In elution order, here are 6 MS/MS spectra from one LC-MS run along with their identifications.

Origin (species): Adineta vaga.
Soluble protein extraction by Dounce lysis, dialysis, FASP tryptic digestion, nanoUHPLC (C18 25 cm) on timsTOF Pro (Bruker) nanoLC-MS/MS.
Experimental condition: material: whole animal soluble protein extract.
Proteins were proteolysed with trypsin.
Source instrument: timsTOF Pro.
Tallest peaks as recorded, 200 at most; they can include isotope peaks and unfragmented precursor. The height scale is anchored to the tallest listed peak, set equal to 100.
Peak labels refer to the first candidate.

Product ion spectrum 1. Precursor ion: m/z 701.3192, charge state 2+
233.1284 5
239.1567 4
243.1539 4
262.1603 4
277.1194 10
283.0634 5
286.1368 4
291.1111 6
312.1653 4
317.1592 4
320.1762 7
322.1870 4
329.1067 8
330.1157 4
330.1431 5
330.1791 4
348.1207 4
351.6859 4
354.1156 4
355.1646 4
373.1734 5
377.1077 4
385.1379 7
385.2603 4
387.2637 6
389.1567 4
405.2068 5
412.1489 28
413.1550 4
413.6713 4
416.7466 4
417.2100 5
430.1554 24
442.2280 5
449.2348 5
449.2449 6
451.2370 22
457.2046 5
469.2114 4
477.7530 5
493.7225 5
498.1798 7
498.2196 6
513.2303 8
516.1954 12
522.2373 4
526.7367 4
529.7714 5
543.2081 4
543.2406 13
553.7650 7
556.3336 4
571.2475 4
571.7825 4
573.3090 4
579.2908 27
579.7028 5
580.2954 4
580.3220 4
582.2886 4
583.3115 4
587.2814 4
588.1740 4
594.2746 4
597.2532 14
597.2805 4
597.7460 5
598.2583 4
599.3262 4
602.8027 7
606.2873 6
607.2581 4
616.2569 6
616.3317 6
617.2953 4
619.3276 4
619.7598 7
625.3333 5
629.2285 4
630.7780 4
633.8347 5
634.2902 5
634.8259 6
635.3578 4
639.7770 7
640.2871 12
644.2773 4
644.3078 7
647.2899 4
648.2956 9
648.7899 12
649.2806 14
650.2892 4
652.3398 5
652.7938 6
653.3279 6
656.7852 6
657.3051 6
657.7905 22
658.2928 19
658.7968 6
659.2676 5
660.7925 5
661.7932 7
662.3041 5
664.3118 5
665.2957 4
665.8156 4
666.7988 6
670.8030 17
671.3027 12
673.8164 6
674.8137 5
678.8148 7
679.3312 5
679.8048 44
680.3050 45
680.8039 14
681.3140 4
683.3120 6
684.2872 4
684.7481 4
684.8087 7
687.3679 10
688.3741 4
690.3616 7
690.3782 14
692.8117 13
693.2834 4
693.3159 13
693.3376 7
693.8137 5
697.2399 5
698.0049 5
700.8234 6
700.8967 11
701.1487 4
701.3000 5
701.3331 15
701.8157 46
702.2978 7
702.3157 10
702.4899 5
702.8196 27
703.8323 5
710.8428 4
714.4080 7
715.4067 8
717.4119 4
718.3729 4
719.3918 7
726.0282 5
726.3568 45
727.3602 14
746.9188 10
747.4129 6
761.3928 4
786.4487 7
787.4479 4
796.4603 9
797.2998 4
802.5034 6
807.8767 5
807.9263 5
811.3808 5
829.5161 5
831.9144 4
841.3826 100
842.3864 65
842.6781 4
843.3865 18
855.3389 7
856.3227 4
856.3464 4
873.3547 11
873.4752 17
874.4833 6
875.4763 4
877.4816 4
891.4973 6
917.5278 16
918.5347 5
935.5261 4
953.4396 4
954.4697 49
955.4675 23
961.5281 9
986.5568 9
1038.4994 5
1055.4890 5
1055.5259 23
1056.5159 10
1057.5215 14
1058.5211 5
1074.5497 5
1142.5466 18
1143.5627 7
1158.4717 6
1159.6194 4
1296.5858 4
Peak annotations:
322.1870 → y2
329.1067 → b4-H2O
430.1554 → b5-H2O
451.2370 → y3
543.2406 → b6-H2O
571.7825 → y9 2+
579.2908 → y4
580.2954 → y4 isotope
606.2873 → y10-H2O 2+
692.8117 → precursor-NH3 2+
693.3159 → precursor-NH3 2+ isotope
693.8137 → precursor-NH3 2+ 2nd isotope
726.3568 → y5
727.3602 → y5 isotope
841.3826 → y6
842.3864 → y6 isotope
843.3865 → y6 2nd isotope
954.4697 → y7
955.4675 → y7 isotope
1038.4994 → y8-NH3
1055.5259 → y8
1142.5466 → y9
Best hit: DGSSTIDFQEFR
Estimated probability: 99%
Calculated monoisotopic mass: 1400.6208 Da
Measured neutral mass: 1400.624 Da

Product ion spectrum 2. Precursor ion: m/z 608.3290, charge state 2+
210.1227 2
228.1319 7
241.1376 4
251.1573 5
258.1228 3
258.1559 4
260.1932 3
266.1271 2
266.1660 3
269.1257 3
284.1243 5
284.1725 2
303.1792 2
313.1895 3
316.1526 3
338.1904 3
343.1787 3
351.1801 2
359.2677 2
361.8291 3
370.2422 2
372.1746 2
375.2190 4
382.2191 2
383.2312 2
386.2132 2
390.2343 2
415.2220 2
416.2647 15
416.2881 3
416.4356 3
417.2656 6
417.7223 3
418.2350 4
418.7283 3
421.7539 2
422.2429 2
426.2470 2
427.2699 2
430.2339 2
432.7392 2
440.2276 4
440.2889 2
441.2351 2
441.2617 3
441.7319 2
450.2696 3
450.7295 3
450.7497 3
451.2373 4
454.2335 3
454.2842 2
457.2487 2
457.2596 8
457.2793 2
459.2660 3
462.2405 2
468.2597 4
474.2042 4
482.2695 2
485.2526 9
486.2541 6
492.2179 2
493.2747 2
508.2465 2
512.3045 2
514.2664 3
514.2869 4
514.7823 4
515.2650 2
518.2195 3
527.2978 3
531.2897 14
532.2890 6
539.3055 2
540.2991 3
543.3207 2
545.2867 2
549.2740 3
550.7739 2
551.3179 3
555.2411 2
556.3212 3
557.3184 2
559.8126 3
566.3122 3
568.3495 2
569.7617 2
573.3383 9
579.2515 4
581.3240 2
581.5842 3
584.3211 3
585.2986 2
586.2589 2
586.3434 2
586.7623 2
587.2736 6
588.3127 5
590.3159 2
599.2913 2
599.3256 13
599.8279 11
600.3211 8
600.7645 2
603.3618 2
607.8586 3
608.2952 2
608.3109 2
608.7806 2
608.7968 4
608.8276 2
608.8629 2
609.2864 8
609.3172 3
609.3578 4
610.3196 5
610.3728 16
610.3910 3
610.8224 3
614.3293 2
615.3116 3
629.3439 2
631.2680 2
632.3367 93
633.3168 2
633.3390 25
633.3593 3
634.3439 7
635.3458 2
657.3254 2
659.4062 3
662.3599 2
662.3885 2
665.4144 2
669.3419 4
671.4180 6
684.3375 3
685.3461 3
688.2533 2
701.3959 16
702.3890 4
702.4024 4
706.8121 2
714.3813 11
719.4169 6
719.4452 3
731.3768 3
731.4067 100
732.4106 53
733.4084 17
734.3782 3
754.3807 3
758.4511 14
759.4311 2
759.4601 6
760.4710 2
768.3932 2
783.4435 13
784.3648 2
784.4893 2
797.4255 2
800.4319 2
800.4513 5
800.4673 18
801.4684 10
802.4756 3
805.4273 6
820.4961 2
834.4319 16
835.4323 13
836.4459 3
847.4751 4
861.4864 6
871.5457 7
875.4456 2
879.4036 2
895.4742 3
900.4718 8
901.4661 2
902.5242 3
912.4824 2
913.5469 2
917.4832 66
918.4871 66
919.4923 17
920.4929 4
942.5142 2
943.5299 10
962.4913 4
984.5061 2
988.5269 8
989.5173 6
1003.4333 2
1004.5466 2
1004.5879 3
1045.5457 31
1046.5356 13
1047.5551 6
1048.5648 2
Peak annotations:
210.1227 → b3-H2O
228.1319 → b3
258.1228 → internal-AW
303.1792 → y2
316.1526 → internal-VTD
416.2647 → y3
417.2656 → y3 isotope
450.7295 → y7-NH3 2+
457.2596 → a5
485.2526 → b5
486.2541 → b5 isotope
514.2664 → y4-NH3
515.2650 → y4-NH3 isotope
531.2897 → y4
532.2890 → y4 isotope
566.3122 → b6-H2O
584.3211 → b6
599.3256 → precursor-H2O 2+
599.8279 → precursor-H2O 2+ isotope
614.3293 → y5-H2O
615.3116 → y5-NH3
632.3367 → y5
633.3390 → y5 isotope
634.3439 → y5 2nd isotope
635.3458 → y5 3rd isotope
714.3813 → y6-NH3
731.4067 → y6
732.4106 → y6 isotope
733.4084 → y6 2nd isotope
895.4742 → b9-H2O
917.4832 → y7
918.4871 → y7 isotope
919.4923 → y7 2nd isotope
920.4929 → y7 3rd isotope
988.5269 → y8
1045.5457 → y9
Best hit: GLGAWVTDIQR
Estimated probability: 99%
Calculated monoisotopic mass: 1214.6408 Da
Measured neutral mass: 1214.643 Da

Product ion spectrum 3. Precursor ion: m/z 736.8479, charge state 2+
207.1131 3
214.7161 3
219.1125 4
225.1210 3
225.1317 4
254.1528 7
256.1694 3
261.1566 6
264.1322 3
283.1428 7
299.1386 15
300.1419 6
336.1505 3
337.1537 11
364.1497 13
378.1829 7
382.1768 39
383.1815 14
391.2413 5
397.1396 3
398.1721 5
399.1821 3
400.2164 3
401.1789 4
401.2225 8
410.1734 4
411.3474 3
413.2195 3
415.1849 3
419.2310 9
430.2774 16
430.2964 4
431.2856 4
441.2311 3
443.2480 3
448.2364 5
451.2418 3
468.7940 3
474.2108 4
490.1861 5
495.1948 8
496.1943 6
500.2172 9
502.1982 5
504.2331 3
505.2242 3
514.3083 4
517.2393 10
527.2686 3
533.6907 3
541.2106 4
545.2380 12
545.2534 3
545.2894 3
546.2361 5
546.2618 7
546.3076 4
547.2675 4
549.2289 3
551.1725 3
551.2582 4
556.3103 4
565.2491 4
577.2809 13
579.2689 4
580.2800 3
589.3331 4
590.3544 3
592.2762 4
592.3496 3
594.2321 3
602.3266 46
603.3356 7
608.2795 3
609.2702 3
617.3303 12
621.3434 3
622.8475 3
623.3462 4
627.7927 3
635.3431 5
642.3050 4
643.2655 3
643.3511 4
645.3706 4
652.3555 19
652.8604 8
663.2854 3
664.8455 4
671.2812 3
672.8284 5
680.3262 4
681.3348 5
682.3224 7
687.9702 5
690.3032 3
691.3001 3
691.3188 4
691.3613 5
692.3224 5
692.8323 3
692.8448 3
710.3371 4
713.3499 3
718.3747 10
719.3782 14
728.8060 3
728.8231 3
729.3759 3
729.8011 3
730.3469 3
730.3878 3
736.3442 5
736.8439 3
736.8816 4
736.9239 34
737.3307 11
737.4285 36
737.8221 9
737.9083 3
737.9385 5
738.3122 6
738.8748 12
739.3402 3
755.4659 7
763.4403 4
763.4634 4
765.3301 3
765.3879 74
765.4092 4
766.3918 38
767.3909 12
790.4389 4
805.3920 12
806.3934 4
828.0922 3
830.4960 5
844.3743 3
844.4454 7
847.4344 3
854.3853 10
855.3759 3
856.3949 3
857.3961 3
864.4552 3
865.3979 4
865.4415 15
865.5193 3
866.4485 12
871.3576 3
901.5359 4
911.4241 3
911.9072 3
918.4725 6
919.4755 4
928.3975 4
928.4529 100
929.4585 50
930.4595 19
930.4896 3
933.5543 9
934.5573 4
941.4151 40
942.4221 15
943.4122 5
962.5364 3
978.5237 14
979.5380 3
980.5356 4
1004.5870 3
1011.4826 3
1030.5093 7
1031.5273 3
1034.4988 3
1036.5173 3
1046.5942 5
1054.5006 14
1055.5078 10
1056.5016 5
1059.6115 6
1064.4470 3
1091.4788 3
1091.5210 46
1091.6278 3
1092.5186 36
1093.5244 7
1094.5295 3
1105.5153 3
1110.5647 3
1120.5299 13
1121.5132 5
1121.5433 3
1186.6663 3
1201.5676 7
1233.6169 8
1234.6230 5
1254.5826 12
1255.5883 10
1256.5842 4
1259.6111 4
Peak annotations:
219.1125 → b2
382.1768 → b3
383.1815 → b3 isotope
430.2774 → y4
545.2380 → b4
546.2361 → b4 isotope
546.2618 → y9 2+
602.3266 → y6
603.3356 → y6 isotope
627.7927 → y10 2+
692.3224 → y11-H2O 2+
736.8439 → precursor 2+
765.3879 → y7
766.3918 → y7 isotope
767.3909 → y7 2nd isotope
871.3576 → b6
911.4241 → y8-NH3
928.3975 → b7
928.4529 → y8
929.4585 → y8 isotope
930.4595 → y8 2nd isotope
1091.5210 → y9
1092.5186 → y9 isotope
1093.5244 → y9 2nd isotope
1094.5295 → y9 3rd isotope
1254.5826 → y10
1255.5883 → y10 isotope
1256.5842 → y10 2nd isotope
Best hit: AFYYYYGDLAAR
Estimated probability: 99%
Calculated monoisotopic mass: 1471.6772 Da
Measured neutral mass: 1471.681 Da
Probably mixed in: ASIFLSYNEC[Carbamidomethyl]LR/2 at m/z 736.86, with b4 419.2310, y3 448.2364, y4 577.2809, y5 691.3188, y6 854.3853, y7 941.4151, y8 1054.5006, y9 1201.5676

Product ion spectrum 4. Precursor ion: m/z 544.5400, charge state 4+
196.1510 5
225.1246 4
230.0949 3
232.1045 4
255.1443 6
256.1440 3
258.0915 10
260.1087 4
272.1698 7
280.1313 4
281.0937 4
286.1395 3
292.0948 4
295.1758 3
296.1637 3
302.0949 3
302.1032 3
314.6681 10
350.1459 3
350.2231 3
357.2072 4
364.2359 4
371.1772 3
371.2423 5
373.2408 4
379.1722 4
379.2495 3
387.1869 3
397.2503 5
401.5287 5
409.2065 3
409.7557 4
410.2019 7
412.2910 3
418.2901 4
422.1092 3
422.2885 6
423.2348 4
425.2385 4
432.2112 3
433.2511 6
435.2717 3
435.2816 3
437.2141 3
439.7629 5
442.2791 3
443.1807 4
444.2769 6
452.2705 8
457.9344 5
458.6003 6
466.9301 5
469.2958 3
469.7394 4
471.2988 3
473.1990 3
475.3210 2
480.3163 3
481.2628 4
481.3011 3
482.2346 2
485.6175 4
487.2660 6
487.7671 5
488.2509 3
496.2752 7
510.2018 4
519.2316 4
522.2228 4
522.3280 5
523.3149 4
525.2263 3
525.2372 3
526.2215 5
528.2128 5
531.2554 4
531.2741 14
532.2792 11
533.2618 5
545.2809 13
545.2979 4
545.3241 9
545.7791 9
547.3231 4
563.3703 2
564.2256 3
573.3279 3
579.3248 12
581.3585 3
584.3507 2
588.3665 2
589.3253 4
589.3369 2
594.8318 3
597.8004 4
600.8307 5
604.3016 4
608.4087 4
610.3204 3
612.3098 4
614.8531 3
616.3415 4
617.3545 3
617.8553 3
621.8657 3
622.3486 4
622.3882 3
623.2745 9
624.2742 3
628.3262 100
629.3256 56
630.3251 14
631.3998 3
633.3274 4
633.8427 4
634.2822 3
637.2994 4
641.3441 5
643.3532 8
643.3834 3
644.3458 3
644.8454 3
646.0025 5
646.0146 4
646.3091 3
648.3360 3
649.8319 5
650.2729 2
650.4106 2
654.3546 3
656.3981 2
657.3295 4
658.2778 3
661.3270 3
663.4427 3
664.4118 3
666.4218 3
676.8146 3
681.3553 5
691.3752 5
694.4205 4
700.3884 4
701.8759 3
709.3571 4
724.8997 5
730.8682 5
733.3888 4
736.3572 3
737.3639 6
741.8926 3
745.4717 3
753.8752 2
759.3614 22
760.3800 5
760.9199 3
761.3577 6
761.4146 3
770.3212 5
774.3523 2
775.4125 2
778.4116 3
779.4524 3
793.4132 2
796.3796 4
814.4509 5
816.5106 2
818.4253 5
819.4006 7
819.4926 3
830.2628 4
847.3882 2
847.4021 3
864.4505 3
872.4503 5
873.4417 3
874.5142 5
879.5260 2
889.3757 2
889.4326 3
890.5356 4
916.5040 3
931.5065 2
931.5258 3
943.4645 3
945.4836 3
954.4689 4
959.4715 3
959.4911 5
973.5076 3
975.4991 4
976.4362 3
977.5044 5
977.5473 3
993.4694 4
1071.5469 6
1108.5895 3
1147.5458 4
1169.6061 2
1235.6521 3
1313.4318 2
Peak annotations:
225.1246 → b2-NH3
255.1443 → y2-NH3
272.1698 → y2
295.1758 → b3-H2O
296.1637 → b3-NH3
314.6681 → y5 2+
371.2423 → y3
379.2495 → internal-HLK
410.2019 → b4-H2O
435.2717 → internal-LAHL
437.2141 → internal-DLAH
525.2372 → b5-H2O
526.2215 → b5-NH3
531.2741 → y4
628.3262 → y5
629.3256 → y5 isotope
630.3251 → y5 2nd isotope
643.3532 → b12-H2O 2+
700.3884 → b13-NH3 2+
709.3571 → b7-H2O
724.8997 → y12 2+
759.3614 → y6
847.4021 → b8-NH3
872.4503 → y7
959.4911 → b9-H2O
973.5076 → y8
977.5044 → b9
Best hit: QLADDLAHLKPTLMPC[Carbamidomethyl]VPR
Estimated probability: 90%
Calculated monoisotopic mass: 2174.1340 Da
Measured neutral mass: 2174.131 Da

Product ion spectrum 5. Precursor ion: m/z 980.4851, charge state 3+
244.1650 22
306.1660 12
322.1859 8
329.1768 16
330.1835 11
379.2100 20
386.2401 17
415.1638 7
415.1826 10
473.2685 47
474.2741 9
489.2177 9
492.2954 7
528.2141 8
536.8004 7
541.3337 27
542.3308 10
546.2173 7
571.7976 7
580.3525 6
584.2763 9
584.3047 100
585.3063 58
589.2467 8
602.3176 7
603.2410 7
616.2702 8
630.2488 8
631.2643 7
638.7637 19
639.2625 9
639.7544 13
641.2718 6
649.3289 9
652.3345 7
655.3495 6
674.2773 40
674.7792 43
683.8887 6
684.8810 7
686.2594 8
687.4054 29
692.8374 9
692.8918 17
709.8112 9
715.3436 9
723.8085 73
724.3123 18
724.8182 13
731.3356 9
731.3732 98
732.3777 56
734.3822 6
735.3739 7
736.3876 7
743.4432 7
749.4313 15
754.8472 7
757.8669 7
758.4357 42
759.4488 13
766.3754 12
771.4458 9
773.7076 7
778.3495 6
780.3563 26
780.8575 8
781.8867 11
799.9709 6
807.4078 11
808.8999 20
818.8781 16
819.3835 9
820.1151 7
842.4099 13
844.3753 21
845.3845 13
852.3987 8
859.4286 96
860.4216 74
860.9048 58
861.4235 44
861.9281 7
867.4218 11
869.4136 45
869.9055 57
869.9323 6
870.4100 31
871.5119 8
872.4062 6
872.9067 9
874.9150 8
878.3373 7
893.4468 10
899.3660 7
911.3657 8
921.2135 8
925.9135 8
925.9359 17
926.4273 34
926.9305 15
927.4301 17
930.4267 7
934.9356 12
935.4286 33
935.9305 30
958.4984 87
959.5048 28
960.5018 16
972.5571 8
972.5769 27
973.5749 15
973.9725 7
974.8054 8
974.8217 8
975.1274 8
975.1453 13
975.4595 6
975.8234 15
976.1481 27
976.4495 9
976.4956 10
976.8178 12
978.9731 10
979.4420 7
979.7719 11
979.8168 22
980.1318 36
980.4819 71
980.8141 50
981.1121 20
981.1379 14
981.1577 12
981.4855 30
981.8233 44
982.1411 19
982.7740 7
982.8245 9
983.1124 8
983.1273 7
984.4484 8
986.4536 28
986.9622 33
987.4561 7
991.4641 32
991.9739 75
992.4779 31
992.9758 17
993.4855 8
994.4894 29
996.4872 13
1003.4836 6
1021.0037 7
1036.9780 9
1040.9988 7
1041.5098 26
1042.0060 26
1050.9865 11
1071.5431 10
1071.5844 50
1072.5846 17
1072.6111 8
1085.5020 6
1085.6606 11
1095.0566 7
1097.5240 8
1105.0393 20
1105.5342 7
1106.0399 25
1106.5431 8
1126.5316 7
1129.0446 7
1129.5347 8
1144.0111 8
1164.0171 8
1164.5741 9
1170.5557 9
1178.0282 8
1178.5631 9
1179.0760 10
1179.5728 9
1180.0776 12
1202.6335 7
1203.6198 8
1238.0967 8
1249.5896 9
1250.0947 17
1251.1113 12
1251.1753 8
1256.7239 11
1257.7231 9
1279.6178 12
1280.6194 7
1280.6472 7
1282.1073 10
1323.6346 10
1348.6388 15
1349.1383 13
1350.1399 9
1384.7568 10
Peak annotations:
244.1650 → y2
329.1768 → b3
330.1835 → internal-VMV
415.1826 → internal-PTDT
541.3337 → b5
584.3047 → y5
585.3063 → y5 isotope
652.3345 → y11 2+
655.3495 → b6-NH3
731.3732 → y6
732.3777 → y6 isotope
743.4432 → a7
771.4458 → b7
808.8999 → y14 2+
818.8781 → b15 2+
819.3835 → b15 2+ isotope
842.4099 → y7-NH3
859.4286 → y7
860.9048 → b16-NH3 2+
869.4136 → b16 2+
925.9135 → b17-H2O 2+
926.4273 → b17-NH3 2+
926.9305 → b17-NH3 2+ isotope
927.4301 → b17-NH3 2+ 2nd isotope
934.9356 → b17 2+
958.4984 → y8
959.5048 → y8 isotope
960.5018 → y8 2nd isotope
974.8054 → precursor-NH3 3+
975.1453 → precursor-NH3 3+ isotope
980.4819 → precursor 3+
980.8141 → precursor 3+ isotope
991.4641 → b18 2+
1040.9988 → b19 2+
1071.5844 → y9
1072.5846 → y9 isotope
1105.0393 → b20 2+
1105.5342 → b20 2+ isotope
1178.5631 → b21 2+
1202.6335 → y10
1249.5896 → y22 2+
1250.0947 → y22 2+ isotope
1323.6346 → b12
1348.6388 → b24 2+
1349.1383 → b24 2+ isotope
Best hit: SQLIVMVAHNDDPTDTMIVQFPDQPK
Estimated probability: 99%
Calculated monoisotopic mass: 2938.4205 Da
Measured neutral mass: 2938.433 Da

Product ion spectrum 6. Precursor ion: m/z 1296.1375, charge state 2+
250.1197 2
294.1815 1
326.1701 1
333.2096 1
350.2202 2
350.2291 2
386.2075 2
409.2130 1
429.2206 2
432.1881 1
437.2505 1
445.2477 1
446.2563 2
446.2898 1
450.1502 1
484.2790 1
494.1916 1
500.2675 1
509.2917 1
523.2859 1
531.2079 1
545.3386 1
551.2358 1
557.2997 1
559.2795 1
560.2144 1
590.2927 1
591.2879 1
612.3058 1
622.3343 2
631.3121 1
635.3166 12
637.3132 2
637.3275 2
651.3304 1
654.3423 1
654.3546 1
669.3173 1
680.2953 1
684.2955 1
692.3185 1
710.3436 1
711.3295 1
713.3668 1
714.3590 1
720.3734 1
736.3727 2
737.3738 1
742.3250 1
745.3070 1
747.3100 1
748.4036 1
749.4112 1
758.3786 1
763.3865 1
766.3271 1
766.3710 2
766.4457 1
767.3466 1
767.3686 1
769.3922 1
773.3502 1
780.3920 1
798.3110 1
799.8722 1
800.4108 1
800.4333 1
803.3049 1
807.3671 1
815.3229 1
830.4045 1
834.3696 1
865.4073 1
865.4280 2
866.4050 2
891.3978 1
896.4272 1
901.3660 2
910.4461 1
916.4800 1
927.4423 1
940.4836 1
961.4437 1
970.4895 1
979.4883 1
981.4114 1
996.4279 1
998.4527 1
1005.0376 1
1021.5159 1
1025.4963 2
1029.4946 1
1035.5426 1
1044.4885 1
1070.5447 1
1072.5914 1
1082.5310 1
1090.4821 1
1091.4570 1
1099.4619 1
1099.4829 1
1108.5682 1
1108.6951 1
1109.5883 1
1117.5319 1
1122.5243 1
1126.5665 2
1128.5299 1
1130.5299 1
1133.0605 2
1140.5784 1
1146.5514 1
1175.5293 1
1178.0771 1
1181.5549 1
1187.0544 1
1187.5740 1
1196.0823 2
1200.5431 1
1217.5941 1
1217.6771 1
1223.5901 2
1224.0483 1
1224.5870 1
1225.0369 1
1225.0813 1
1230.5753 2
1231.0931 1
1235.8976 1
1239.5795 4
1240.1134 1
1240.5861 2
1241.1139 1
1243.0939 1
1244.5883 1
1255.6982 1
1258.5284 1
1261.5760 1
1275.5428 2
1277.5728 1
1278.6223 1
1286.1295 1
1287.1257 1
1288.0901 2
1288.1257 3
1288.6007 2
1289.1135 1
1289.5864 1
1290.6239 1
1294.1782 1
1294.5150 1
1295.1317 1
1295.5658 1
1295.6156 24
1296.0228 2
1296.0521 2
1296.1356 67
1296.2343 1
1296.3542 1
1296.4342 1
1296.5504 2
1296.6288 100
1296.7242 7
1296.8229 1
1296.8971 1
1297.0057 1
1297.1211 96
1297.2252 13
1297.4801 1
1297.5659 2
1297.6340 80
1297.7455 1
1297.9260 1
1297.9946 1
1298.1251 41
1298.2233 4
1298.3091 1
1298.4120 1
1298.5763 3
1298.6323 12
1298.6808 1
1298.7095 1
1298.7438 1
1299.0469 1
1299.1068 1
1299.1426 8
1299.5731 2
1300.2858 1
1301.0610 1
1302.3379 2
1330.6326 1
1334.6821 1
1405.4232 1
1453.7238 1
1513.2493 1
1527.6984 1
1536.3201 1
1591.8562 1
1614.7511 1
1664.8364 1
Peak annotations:
294.1815 → y2
350.2202 → b3
409.2130 → y3
437.2505 → b4
622.3343 → b6
651.3304 → y5
714.3590 → b13 2+
736.3727 → b7
737.3738 → b7 isotope
766.3710 → y6
767.3686 → y6 isotope
865.4280 → b8
1035.5426 → y9
1146.5514 → y10-H2O
1178.0771 → y21 2+
1287.1257 → precursor-H2O 2+
1296.1356 → precursor 2+
Best hit: HVLSANNEYTAQVEGLVDEIDFK
Estimated probability: 90%
Calculated monoisotopic mass: 2590.2551 Da
Measured neutral mass: 2590.260 Da